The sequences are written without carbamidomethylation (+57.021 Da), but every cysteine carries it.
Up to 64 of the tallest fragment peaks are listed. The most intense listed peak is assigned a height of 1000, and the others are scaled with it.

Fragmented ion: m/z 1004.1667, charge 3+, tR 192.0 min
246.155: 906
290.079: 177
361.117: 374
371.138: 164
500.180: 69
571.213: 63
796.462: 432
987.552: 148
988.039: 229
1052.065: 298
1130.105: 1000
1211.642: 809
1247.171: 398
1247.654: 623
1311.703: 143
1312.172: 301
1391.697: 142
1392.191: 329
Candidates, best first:
1. EVCEAYGVEGLEFGREYIIPKPLDAR 0.90
Monoisotopic mass: 3009.4906 Da
Precursor mass error: -4.1 ppm
Share of listed intensity explained: 83%
Protein: NADP-dependent malic enzyme (maeB, Q88CU5)
Residues: 359-384
Taxon: Pseudomonas putida
Measured neutral mass: 3009.478 Da
Order not shown by the fragments: E1-V2, G7-V8, G10-I19, P20-D24, A25-R26
Matched peaks: 246.155 -> y2; 290.079 -> int CE; 361.117 -> int CEA; 371.138 -> b3-H2O; 500.180 -> b4-H2O; 571.213 -> b5-H2O; 796.462 -> y7; 987.552 -> y17++; 1052.065 -> y18++; 1130.105 -> y20++; 1211.642 -> y21++; 1247.171 -> y22++; 1311.703 -> y23++; 1391.697 -> y24++; 1392.191 -> y24++ iso1

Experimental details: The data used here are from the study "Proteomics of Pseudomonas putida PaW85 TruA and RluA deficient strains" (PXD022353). The sample is from Pseudomonas putida KT2440. Recorded for this sample: strain: PaW85 (KT2440 isogenic); material: whole cells; genotype: rluA deletion; medium: M9 glucose + casamino acids; time: mid-log phase. Proteolytic enzyme: trypsin. Data were collected on LTQ Orbitrap XL.